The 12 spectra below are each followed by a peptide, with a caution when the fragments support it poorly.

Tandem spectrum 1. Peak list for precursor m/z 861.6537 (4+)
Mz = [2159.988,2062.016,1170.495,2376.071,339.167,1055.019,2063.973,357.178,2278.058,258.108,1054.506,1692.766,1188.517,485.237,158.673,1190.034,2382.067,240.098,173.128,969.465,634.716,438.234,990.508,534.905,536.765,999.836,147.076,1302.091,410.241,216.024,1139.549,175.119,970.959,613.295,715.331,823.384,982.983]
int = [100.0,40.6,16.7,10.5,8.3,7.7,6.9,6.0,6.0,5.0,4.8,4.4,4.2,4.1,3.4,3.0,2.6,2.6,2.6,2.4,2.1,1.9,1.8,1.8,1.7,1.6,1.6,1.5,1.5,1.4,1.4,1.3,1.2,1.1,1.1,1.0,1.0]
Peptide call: EQVVNGDVGAVSEPPC[Carbamidomethyl]LPKEPAPPSPESHS[Phospho]PR
Certainty: possible, 40%
Close rivals: EQVVNGDVGAVSEPPC[Carbamidomethyl]LPKEPAPPS[Phospho]PESHSPR [unlikely, 30%]; EQVVNGDVGAVSEPPC[Carbamidomethyl]LPKEPAPPSPES[Phospho]HSPR [unlikely, 15%]
The doubt is over which residue is modified.
Labelled peaks for the first candidate: y1+ 175.12 | b2-H2O+ 240.10 | b2+ 258.11 | b3-H2O+ 339.17 | b3+ 357.18 | b4-H2O+ 438.23 | y10-H3PO4++ 536.77 | b8-H2O+ 823.38 | b10+ 969.47 | y18-H3PO4++ 982.98 | y21-H3PO4++ 1139.55 | y10+ 1170.50 | y24++ 1302.09 | y15+ 1692.77 | y19-H3PO4+ 2062.02 | y19+ 2159.99 | y21+ 2376.07

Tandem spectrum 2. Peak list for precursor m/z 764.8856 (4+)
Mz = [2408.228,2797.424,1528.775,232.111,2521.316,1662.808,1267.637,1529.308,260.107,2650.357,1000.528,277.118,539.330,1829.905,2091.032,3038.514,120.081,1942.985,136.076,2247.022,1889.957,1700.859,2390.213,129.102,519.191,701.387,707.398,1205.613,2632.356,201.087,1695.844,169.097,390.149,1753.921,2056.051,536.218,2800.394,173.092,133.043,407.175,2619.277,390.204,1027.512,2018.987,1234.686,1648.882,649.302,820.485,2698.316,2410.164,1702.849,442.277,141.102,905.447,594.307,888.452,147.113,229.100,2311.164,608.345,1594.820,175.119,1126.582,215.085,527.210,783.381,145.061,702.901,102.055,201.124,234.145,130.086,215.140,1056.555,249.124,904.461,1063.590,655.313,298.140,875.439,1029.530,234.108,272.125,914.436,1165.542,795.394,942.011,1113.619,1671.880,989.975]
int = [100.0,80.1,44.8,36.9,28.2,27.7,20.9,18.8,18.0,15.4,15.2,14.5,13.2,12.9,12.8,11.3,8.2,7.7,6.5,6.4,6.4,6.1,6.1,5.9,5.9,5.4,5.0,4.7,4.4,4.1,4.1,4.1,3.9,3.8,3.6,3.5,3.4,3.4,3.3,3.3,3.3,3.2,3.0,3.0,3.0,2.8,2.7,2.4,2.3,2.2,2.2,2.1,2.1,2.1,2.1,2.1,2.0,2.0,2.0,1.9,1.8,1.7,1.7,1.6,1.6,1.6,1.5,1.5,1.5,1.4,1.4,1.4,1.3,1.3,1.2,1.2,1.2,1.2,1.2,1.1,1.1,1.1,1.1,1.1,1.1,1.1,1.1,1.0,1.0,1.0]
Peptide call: C[Carbamidomethyl]VFELPAENDKPHDVEIN[Deamidated]KIISTTASK
Certainty: probable, 95%
Mods: carbamidomethylation on C1 and deamidation on N18
Precursor error: -1.3 ppm
Residues the ladder does not order: C1-V2, A7-K11, P12-D14, V15-I17, N18-K19, S22-A25
Labelled peaks: immonium E 102.06 | immonium F 120.08 | y1-H2O+ 129.10 | y1-NH3+ 130.09 | a1+ 133.04 | PA-CO internal 141.10 | y1+ 147.11 | PA internal 169.10 | TA internal 173.09 | AE internal 201.09 | IS internal 201.12 | a2+ 232.11 | y2+ 234.15 | FE-CO internal 249.12 | b2+ 260.11 | FE internal 277.12 | PAE internal 298.14 | FEL internal 390.20 | b3+ 407.18 | PAEND internal 527.21 | b4+ 536.22 | y6+ 594.31 | b5+ 649.30 | y13++ 702.90 | y7+ 707.40 | y8+ 820.49 | y10+ 1063.59 | precursor++ 1528.78 | y16+ 1753.92 | y21+ 2311.16 | y22-H2O+ 2390.21 | y22+ 2408.23 | y23+ 2521.32 | y24-H2O+ 2632.36 | y24+ 2650.36 | y25+ 2797.42

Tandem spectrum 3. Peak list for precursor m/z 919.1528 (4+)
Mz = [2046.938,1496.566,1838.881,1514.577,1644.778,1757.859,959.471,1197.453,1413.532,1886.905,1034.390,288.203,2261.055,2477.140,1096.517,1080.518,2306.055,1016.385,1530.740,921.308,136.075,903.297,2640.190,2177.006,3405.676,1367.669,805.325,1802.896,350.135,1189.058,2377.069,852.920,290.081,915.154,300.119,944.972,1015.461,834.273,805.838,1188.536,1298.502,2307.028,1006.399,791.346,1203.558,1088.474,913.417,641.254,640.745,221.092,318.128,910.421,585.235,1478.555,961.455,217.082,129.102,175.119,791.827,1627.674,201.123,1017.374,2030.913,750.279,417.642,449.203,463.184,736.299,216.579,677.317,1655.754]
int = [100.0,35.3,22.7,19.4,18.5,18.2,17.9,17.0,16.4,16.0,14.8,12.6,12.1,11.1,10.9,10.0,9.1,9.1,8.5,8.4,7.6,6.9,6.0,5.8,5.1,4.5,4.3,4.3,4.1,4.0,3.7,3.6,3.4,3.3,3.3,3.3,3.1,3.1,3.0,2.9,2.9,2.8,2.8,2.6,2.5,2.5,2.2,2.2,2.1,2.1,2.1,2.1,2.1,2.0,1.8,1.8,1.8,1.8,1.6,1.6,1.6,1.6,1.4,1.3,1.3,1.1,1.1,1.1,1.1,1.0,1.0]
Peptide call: C[Pyro-carbamidomethyl]HC[Carbamidomethyl]HQQSLYTDTIC[Carbamidomethyl]EINYSAIHPGLC[Carbamidomethyl]EDLR
Certainty: likely, 70%
Labelled peaks: immonium Y 136.08 | y1+ 175.12 | SL internal 201.12 | TD internal 217.08 | y2+ 288.20 | C[Carbamidomethyl]E internal 290.08 | TDT-H2O internal 300.12 | TDT internal 318.13 | b6++ 417.64 | b10-H2O++ 640.75 | b13-H2O++ 805.33 | b6+ 834.27 | b7-H2O+ 903.30 | b7+ 921.31 | y8+ 959.47 | b16-H2O++ 1006.40 | y17-NH3++ 1015.46 | b8-H2O+ 1016.39 | b8-NH3+ 1017.37 | b8+ 1034.39 | y18++ 1080.52 | y9+ 1096.52 | y20++ 1188.54 | b9+ 1197.45 | b10+ 1298.50 | y12+ 1367.67 | b11+ 1413.53 | b12-H2O+ 1496.57 | b12+ 1514.58 | y13+ 1530.74 | b13+ 1627.67 | y14+ 1644.78 | y15+ 1757.86 | y16+ 1886.91 | y17+ 2046.94 | y19+ 2261.06 | y21+ 2477.14 | y22+ 2640.19

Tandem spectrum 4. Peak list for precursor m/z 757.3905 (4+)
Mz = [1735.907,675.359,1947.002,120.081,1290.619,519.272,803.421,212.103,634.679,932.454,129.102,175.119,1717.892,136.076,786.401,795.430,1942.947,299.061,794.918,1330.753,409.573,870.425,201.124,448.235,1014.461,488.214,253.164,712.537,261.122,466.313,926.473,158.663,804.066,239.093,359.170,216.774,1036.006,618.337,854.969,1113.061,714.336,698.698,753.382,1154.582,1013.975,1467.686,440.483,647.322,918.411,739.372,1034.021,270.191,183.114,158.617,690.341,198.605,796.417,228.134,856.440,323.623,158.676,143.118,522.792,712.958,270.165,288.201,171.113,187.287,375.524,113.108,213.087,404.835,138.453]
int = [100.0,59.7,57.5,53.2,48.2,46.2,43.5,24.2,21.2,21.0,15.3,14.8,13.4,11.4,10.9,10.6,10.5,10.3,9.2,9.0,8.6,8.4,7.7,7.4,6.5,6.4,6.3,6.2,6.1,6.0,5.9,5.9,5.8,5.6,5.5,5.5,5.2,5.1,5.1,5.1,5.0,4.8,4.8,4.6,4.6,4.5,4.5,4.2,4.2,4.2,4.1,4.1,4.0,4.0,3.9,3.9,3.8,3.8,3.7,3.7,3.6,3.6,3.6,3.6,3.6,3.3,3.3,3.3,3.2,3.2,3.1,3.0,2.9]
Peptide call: IRPVPEYQKYGSVAFPNFEQGVAC[Carbamidomethyl]LR isolated at M+1
Certainty: confident, 99%
Mods: carbamidomethylation on C24
Residues the ladder does not order: I1-R2, P3-V4, P5-A14, P16-N17
Labelled peaks: immonium F 120.08 | immonium Y 136.08 | VA-CO internal 143.12 | VA internal 171.11 | y1+ 175.12 | PN internal 212.10 | GVA internal 228.13 | b2-NH3+ 253.16 | b2+ 270.19 | y2+ 288.20 | FPN internal 359.17 | y3+ 448.24 | b4+ 466.31 | PNFE internal 488.21 | y4+ 519.27 | y5+ 618.34 | y6+ 675.36 | b18+++ 698.70 | y7-NH3+ 786.40 | b14++ 794.92 | y7+ 803.42 | y8+ 932.45 | y11+ 1290.62 | b15-H2O+ 1717.89 | b15+ 1735.91 | b17+ 1947.00

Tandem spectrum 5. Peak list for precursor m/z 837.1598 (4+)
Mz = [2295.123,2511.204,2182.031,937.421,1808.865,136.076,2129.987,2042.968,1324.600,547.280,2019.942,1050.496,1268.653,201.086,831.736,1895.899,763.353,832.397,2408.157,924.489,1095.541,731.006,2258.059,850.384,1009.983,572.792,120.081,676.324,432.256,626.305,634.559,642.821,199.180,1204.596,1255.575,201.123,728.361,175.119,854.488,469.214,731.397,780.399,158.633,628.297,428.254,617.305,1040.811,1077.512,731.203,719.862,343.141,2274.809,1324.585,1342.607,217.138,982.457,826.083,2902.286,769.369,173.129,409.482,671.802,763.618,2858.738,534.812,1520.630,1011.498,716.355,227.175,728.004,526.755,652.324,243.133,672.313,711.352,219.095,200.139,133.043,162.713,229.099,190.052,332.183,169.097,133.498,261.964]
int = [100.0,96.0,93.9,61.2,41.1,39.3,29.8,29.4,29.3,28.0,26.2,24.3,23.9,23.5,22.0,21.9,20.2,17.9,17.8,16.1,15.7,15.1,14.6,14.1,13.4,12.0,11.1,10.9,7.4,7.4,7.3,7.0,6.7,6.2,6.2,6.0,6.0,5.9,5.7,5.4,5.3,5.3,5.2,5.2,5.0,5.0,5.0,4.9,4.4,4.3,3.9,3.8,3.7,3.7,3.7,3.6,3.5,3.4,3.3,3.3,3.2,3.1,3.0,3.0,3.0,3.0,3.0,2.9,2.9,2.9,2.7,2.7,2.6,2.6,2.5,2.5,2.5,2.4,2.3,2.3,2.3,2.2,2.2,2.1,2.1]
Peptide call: ILYGHSGPVYGASFSPDRNYLLSSSEDGTVR isolated at M+1
Certainty: confident, 99%
Mods: none
Residues the ladder does not order: Y3-G7, P8-V9, P16-N19, G28-V30
Labelled peaks: immonium F 120.08 | immonium Y 136.08 | LS-CO internal 173.13 | y1+ 175.12 | a2+ 199.18 | LS internal 201.12 | b2+ 227.18 | y4+ 432.26 | y9++ 469.21 | y5+ 547.28 | b11++ 572.79 | b13-H2O++ 642.82 | y6+ 676.32 | b14-H2O++ 716.36 | b20+++ 728.00 | b7+ 728.36 | y7+ 763.35 | precursor-H2O++++ 832.40 | y8+ 850.38 | b9+ 924.49 | y9+ 937.42 | b19++ 1009.98 | y10+ 1050.50 | b22++ 1204.60 | y16+ 1808.87 | y17+ 1895.90 | y18+ 2042.97 | y19+ 2129.99 | b20+ 2182.03 | y21+ 2258.06 | b21+ 2295.12 | b22+ 2408.16

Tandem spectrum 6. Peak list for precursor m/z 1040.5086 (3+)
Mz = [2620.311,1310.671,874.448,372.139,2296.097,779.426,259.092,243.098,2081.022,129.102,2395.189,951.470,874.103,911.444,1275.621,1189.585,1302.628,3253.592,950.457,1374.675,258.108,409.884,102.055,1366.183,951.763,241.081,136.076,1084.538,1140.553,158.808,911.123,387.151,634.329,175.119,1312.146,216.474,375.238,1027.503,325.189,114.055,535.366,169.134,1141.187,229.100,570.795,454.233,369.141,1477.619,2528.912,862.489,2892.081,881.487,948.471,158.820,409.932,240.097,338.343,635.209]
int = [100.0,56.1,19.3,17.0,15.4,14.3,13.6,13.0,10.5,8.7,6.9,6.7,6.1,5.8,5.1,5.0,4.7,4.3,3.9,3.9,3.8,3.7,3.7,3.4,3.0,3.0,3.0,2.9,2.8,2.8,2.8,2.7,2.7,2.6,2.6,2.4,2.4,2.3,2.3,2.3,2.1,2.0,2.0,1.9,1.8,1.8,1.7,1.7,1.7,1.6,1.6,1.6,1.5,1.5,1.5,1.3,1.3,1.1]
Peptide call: no reliable match

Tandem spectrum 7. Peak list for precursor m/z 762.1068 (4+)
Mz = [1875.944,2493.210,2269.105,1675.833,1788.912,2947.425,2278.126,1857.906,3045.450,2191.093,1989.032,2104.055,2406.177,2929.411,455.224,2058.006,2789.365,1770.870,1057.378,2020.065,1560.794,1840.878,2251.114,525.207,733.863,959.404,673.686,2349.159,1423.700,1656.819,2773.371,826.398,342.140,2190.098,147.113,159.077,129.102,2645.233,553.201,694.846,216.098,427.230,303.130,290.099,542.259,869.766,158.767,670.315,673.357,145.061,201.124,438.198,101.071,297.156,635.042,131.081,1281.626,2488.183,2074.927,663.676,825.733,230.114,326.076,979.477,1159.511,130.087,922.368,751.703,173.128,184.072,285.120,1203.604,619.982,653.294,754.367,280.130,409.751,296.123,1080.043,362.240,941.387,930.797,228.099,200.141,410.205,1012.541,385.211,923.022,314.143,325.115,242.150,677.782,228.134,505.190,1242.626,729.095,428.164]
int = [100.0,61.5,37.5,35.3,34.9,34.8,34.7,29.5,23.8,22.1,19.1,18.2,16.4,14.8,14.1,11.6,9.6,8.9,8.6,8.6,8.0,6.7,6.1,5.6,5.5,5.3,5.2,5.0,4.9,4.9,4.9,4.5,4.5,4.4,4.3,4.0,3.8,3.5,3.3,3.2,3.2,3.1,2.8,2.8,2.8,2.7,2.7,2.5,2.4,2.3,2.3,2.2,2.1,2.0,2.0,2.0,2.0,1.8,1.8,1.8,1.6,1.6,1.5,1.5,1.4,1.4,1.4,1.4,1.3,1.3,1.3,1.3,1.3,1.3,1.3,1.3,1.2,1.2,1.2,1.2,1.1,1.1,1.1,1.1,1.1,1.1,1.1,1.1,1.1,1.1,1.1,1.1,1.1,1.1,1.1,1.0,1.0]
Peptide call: TGS[Phospho]NISGASSDISLDEQYKHQLEETKK
Certainty: confident, 98%
Mods: phosphorylation on S3
Precursor error: +0.2 ppm
Residues the ladder does not order: T1-G2, N4-I5, E16-K19, H20-K26
Labelled peaks: immonium Q 101.07 | y1-H2O+ 129.10 | y1-NH3+ 130.09 | a2+ 131.08 | SG internal 145.06 | y1+ 147.11 | b2+ 159.08 | IS-CO internal 173.13 | NI-CO internal 200.14 | IS internal 201.12 | SGA internal 216.10 | b3-H3PO4+ 228.10 | NI internal 228.13 | QL internal 242.15 | SSD internal 290.10 | SGAS internal 303.13 | b3+ 326.08 | b4-H3PO4+ 342.14 | b5-H3PO4+ 455.22 | a5+ 525.21 | b6-H3PO4+ 542.26 | b5+ 553.20 | y16+++ 663.68 | b8-H3PO4+ 670.32 | b11-H3PO4+ 959.40 | y8+ 1012.54 | b11+ 1057.38 | b13-H3PO4+ 1159.51 | y21++ 1203.60 | y26-H3PO4++ 1423.70 | y12+ 1560.79 | y13+ 1675.83 | y14+ 1788.91 | y15+ 1875.94 | y16+ 1989.03 | y17+ 2104.06 | y18+ 2191.09 | y19+ 2278.13 | y20+ 2349.16 | y21+ 2406.18 | y22+ 2493.21 | y25-H3PO4+ 2789.37

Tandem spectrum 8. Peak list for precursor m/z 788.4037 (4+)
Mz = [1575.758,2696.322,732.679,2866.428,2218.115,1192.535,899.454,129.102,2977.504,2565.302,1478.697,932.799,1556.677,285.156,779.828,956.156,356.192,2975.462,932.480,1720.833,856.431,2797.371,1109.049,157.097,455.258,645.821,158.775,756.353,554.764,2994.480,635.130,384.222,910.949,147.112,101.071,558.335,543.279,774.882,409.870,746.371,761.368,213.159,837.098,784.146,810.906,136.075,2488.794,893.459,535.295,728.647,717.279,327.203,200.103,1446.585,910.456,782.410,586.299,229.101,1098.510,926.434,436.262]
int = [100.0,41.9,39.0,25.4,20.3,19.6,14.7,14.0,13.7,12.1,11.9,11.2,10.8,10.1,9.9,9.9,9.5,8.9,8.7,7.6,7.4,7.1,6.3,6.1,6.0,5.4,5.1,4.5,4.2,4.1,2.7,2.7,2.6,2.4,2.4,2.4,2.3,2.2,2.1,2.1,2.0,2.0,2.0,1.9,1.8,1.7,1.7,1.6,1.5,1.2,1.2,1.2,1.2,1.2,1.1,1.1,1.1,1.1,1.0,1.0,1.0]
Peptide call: GVQAVMGYKPGSGVVTASTASSEN[Deamidated]GAGKPWKK
Certainty: likely, 75%
Labelled peaks: immonium Q 101.07 | a2+ 129.10 | immonium Y 136.08 | y1+ 147.11 | b2+ 157.10 | QA internal 200.10 | b3+ 285.16 | b4+ 356.19 | y8++ 436.26 | b5+ 455.26 | y4+ 558.34 | b6+ 586.30 | y15++ 774.88 | y24+++ 782.41 | precursor-NH3++++ 784.15 | y27+++ 899.45 | y18++ 910.46 | y28+++ 932.48 | y29+++ 956.16 | y23++ 1109.05 | y17+ 1720.83 | y26+ 2565.30 | y27+ 2696.32 | y29+ 2866.43 | y30-NH3+ 2977.50 | y30+ 2994.48

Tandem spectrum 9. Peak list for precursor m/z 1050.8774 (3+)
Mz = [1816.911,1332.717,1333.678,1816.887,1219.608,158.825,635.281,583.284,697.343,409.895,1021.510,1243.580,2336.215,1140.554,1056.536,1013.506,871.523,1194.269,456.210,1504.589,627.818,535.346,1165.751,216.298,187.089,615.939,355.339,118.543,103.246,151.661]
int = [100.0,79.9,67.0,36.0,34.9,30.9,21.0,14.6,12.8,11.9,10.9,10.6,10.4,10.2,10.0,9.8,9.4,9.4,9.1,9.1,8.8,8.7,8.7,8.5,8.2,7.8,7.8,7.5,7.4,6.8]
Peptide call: LQGRPFVEEYIPTQEIQVTSIHWSYK isolated at M+2
Certainty: possible, 60%
Labelled peaks: PTQE internal 456.21 | y4+ 583.28 | y8+ 1021.51 | b9+ 1056.54 | b10+ 1219.61 | y15+ 1816.91

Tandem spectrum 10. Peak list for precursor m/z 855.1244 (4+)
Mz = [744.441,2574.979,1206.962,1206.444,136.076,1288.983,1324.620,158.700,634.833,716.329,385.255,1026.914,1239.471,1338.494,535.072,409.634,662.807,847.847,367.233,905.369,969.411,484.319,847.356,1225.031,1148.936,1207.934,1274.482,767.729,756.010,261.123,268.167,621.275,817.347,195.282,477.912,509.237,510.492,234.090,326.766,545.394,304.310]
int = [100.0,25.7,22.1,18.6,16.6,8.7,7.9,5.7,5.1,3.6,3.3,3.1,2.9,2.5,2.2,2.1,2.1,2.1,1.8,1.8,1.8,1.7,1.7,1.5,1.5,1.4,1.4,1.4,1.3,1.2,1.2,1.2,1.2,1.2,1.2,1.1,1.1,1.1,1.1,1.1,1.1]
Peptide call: ARTDEVPAGGSRS[Phospho]EAEDEDDEDYVPYVPLR
Certainty: possible, 40%
Close rivals: ARTDEVPAGGS[Phospho]RSEAEDEDDEDYVPYVPLR [unlikely, 30%]; ART[Phospho]DEVPAGGSRSEAEDEDDEDYVPYVPLR [unlikely, 15%]
The doubt is over which residue is modified.
Labelled peaks for the first candidate: immonium Y 136.08 | PY internal 261.12 | y3+ 385.26 | y4+ 484.32 | y6+ 744.44 | b16++ 847.36 | b18++ 969.41 | b19++ 1026.91 | b21++ 1148.94 | b22++ 1206.44 | b23+ 2574.98

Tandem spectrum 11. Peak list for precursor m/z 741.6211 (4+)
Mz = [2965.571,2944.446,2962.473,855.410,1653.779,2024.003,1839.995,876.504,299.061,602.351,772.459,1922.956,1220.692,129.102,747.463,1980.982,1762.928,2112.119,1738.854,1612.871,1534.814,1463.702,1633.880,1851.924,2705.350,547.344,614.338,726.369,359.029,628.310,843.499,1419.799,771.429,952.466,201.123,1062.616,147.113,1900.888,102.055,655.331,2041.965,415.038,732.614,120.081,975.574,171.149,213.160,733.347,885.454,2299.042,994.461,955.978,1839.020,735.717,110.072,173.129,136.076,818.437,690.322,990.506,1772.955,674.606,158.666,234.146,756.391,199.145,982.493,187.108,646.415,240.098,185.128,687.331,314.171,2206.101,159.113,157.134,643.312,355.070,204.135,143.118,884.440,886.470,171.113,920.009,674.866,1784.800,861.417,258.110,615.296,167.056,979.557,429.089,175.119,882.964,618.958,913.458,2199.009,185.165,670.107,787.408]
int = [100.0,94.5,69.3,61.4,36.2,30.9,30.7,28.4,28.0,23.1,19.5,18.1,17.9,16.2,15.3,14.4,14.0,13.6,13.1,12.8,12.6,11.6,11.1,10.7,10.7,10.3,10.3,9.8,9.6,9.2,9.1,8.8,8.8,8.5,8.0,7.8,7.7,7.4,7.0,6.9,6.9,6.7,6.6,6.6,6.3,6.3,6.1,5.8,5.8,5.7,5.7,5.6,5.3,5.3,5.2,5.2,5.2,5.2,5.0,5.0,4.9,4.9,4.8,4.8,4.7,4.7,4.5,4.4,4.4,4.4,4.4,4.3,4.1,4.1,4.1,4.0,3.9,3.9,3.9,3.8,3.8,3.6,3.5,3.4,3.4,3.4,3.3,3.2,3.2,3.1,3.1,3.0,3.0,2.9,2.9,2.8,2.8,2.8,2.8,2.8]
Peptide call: EQSKMEDTLEHTDKEVSVETVSILSK isolated at M+1
Certainty: probable, 90%
Mods: none
Residues the ladder does not order: E1-Q2, S3-E10, H11-V16, S22-L24
Labelled peaks: a1+ 102.06 | immonium H 110.07 | y1-H2O+ 129.10 | y1+ 147.11 | y2+ 234.15 | b2-H2O+ 240.10 | b2+ 258.11 | y5+ 547.34 | y6+ 646.42 | y7+ 747.46 | y8+ 876.50 | y16++ 886.47 | y9+ 975.57 | b17++ 994.46 | y10+ 1062.62 | b16+ 1900.89 | b19-NH3+ 2199.01 | b20-H2O+ 2299.04 | y24+ 2705.35 | precursor+ 2962.47

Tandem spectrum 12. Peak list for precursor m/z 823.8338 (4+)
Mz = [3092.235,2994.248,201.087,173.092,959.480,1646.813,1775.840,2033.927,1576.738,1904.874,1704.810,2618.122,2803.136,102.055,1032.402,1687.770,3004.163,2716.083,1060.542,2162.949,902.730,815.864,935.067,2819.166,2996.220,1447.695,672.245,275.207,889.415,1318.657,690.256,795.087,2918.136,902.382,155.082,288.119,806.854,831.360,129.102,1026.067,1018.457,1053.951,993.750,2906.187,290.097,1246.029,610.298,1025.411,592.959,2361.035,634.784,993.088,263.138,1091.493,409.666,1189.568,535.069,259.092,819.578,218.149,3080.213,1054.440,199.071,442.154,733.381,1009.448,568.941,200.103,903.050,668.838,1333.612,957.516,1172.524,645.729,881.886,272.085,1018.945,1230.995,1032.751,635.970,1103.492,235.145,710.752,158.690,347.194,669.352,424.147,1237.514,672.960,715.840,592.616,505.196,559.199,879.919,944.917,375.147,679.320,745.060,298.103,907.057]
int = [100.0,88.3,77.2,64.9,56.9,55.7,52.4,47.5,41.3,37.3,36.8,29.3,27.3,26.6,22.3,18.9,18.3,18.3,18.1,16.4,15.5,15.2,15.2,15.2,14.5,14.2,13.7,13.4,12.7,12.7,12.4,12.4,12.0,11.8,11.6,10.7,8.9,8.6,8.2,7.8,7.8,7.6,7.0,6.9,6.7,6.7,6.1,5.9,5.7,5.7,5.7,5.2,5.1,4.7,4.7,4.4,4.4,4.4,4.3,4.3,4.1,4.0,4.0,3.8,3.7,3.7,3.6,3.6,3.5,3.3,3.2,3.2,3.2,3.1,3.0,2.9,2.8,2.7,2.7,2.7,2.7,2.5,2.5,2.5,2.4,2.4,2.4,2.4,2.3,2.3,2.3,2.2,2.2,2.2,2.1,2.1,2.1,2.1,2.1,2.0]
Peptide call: AESSDSGAES[Phospho]EEEEAQEEVKGAEQSDNDKK
Certainty: possible, 50%
Close rivals: AESSDS[Phospho]GAESEEEEAQEEVKGAEQSDNDKK [unlikely, 35%]; AESS[Phospho]DSGAESEEEEAQEEVKGAEQSDNDKK [unlikely, 10%]
The doubt is over which residue is modified.
Labelled peaks for the first candidate: immonium E 102.06 | y1-H2O+ 129.10 | a2+ 173.09 | AQ internal 200.10 | b2+ 201.09 | EE internal 259.09 | SSD-H2O internal 272.09 | y2+ 275.21 | b3+ 288.12 | SSD internal 290.10 | b4+ 375.15 | b6-H2O+ 559.20 | y15+++ 568.94 | y16+++ 592.62 | y11++ 610.30 | y13-NH3++ 715.84 | precursor-NH3++++ 819.58 | y16-NH3++ 879.92 | y10+ 1091.49 | y12+ 1318.66 | y13+ 1447.70 | y14+ 1576.74 | y15-NH3+ 1687.77 | y15+ 1704.81 | y16+ 1775.84 | y17+ 1904.87 | y18+ 2033.93 | y19+ 2162.95 | y21-H3PO4+ 2361.04 | y24-H3PO4+ 2618.12 | y24+ 2716.08 | y25+ 2803.14 | y26+ 2918.14 | y28-H3PO4+ 2994.25 | y28+ 3092.24

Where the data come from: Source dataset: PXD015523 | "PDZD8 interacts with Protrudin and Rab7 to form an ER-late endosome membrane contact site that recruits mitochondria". The sample is from Homo sapiens. The protease used was trypsin. The mass spectrometer used for acquisition was Q Exactive Plus. Fragments with a clear isotope pattern were recalculated as singly charged ions.